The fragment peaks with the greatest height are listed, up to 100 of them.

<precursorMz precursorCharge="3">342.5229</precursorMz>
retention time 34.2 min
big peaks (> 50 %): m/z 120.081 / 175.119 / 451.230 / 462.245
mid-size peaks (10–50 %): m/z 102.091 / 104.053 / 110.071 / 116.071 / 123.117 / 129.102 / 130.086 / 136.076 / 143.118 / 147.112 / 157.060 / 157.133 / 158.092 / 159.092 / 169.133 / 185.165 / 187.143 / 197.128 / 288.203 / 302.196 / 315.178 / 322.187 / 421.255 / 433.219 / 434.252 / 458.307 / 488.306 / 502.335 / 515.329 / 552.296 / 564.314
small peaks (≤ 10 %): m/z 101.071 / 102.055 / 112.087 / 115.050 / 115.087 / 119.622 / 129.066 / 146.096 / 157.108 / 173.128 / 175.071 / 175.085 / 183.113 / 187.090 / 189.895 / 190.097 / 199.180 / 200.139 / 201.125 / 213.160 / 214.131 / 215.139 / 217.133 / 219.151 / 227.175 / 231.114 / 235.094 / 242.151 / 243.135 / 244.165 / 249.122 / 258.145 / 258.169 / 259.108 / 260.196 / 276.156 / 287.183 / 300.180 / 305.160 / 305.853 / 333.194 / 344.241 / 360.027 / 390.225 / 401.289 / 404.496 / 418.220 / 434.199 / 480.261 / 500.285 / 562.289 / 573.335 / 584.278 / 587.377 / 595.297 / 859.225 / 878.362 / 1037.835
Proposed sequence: RGTFIEFR
Chance of being right: 98%
Molecular formula: C47H72N14O12; Monoisotopic mass: 1024.5454 Da; Error: +1.4 ppm; Matched intensity: 38%; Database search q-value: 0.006; Precursor neutral mass: 1024.547 Da; Stretches of unproven order: R1-G2
Annotation:
mz,ion
102.055,E immonium
112.087,R-NH3 immonium
120.081,F immonium
157.108,y1-H2O
158.092,b3++
175.119,y1
214.131,b2
287.183,a3
305.160,y2-NH3
315.178,b3
322.187,y2
433.219,y3-H2O
434.199,y3-NH3
434.252,a4
451.230,y3
462.245,b4
564.314,y4

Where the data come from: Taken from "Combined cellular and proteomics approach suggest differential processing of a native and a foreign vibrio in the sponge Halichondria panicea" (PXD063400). Experimental condition: organism: Halichondria panicea; material: dissociated sponge cells. Proteins were cut into peptides with trypsin. Recorded with HCD fragmentation (instrument: Q Exactive Plus).